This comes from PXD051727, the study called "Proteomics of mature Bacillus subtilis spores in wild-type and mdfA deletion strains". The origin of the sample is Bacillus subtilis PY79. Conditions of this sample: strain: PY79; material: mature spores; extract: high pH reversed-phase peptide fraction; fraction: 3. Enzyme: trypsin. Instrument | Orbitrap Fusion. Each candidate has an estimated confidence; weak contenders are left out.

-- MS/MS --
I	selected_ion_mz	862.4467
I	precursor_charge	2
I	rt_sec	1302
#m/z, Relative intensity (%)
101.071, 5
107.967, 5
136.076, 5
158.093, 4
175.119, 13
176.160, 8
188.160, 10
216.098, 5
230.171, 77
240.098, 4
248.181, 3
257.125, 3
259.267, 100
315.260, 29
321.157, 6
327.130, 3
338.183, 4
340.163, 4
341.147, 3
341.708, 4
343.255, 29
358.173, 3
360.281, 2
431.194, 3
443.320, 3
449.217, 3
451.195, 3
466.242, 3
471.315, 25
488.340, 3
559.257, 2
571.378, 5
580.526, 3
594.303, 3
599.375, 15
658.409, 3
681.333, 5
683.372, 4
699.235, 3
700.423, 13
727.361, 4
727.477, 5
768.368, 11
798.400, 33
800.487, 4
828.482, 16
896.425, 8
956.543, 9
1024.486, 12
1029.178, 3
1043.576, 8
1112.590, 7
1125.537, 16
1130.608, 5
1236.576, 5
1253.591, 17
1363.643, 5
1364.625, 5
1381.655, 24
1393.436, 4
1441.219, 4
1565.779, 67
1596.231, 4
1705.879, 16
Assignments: {"y1 +R": 175.12, "y2 +Y": 338.18, "y3 +Q": 466.24, "y4 +Q": 594.30, "y5 +S": 681.33, "y6 +S": 768.37, "y7 +Q": 896.43, "y8 +Q": 1024.49, "y9 +T": 1125.54, "y10 +Q": 1253.59, "y11 +Q": 1381.66, "b1 +(+229.16)-I": 343.26, "b2 +Q": 471.32, "b3 +Q": 599.38, "b4 +T": 700.42, "b5 +Q": 828.48, "b6 +Q": 956.54, "b7 +S": 1043.58, "b8 +S": 1130.61, "y1-NH3": 158.09, "y2-NH3": 321.16, "y3-NH3": 449.22, "y10-NH3": 1236.58, "y11-H2O": 1363.64, "y11-NH3": 1364.63, "b8-H2O": 1112.59, "a1": 315.26, "a2": 443.32, "a3": 571.38, "a5": 800.49, "internal QS": 216.10, "internal QQ": 257.13, "internal QQT-H2O": 340.16, "internal QQT": 358.17, "internal QQSS": 431.19, "Imm-Q": 101.07, "Imm-Y": 136.08, "whole tag": 230.17}
Match: (+229.16)-IQQTQQSSQQYR, confident, 99%
Modifications: a TMT 6/10/11-plex tag on the N-terminus
Molecular formula: C69[13C]4H119N22[15N]O25
Calculated monoisotopic mass: 1722.8852 Da
Precursor error: -3.7 ppm
Source protein: Uncharacterized protein YxeD (yxeD, P54943)
Protein positions: 22-33
Protein's organism: Bacillus subtilis
Precursor neutral mass: 1722.879 Da
Termini: one end was not made by the enzyme